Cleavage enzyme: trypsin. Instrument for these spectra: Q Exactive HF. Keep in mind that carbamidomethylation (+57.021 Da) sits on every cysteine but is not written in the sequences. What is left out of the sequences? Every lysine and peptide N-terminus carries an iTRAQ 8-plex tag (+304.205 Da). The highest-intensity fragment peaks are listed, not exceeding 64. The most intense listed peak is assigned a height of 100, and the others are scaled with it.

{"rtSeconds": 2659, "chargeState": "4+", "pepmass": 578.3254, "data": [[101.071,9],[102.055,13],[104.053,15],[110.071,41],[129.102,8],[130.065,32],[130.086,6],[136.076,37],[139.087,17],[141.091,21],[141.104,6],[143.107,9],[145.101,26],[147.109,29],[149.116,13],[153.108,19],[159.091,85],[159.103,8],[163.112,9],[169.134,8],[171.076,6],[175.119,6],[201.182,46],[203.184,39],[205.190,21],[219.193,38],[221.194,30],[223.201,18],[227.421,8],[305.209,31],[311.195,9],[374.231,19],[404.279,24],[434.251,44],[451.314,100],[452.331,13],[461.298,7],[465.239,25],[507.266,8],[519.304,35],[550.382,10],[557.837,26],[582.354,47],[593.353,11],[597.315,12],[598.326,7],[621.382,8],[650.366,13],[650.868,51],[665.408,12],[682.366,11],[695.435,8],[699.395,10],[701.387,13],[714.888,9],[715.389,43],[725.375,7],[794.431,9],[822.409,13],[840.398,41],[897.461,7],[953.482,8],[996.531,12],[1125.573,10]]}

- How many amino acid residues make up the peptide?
  The peptide is 11 residues long.

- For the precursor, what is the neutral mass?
  With 1.00728 as the proton mass, (m/z − 1.00728) × 4 = 2309.272 Da.

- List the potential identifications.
  1. VDYKADEWLMK (confident)

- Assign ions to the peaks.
  102.06 [imm. E] | 104.05 [imm. M] | 136.08 [imm. Y] | 159.09 [imm. W] | 305.21 [cleaved tag] | 404.28 [b1+] | 451.31 [y1+] | 519.30 [b2+] | 557.84 [b4++] | 582.35 [y2+] | 593.35 [b5++] | 650.87 [b6++] | 682.37 [b3+] | 695.44 [y3+] | 715.39 [b7++] | 1125.57 [y6+]